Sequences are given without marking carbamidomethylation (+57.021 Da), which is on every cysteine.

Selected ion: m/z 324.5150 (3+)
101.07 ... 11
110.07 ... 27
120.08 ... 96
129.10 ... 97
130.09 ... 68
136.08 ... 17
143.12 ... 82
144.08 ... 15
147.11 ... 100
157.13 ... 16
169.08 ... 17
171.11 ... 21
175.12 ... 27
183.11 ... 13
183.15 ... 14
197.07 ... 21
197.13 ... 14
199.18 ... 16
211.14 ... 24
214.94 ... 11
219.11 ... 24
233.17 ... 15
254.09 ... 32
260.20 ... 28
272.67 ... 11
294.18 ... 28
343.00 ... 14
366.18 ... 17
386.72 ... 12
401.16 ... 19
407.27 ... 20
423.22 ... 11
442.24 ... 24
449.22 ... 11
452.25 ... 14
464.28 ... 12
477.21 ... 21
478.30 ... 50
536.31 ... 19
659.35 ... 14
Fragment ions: y1 +K 147.11, y2 +F 294.18, y3 +I 407.27, y4++ +H 272.67, y5 +D 659.35, y6++ +L 386.72, y1-H2O 129.10, y1-NH3 130.09, y7-NH3++ 442.24, int. LDH 366.18, immonium Q 101.07, immonium H 110.07, immonium F 120.08
Potential peptides:
1) AQLDHIFK | 99%
Calculated mass: 970.5236 Da
Precursor error: -0.5 ppm
Matched intensity: 48%
Backbone bonds with an ion: 6 of 7
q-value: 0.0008
Precursor neutral mass: 970.523 Da
Residues whose order the peaks leave open: A1-Q2

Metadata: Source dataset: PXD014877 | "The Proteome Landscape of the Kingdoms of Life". Experimental condition: organism: Gallus gallus; fraction: high-pH fraction 7. Digestion was done with trypsin. Instrument: Q Exactive; fragmentation: HCD.